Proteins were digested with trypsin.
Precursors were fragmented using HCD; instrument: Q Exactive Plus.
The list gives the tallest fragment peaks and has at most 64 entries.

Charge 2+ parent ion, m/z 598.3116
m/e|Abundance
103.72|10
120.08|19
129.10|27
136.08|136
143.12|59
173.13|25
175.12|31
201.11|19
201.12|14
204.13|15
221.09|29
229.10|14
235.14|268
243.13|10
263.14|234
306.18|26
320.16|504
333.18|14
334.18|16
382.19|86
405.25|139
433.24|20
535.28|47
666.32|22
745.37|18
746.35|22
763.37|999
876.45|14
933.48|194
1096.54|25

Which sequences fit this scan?
1. VYGIPMSTATR | very high

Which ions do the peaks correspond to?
[(763.37, "y7"), (320.16, "b3"), (235.14, "a2"), (263.14, "b2"), (933.48, "y9"), (405.25, "a4"), (136.08, "imm(Y)"), (382.19, "y7 2+"), (535.28, "y5"), (175.12, "y1"), (221.09, "internal YG"), (1096.54, "y10"), (666.32, "y6"), (746.35, "y7-NH3"), (433.24, "b4"), (201.11, "internal PM-CO"), (745.37, "y7-H2O"), (334.18, "internal YGI"), (876.45, "y8"), (229.10, "internal PM")]

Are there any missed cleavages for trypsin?
Count: 0.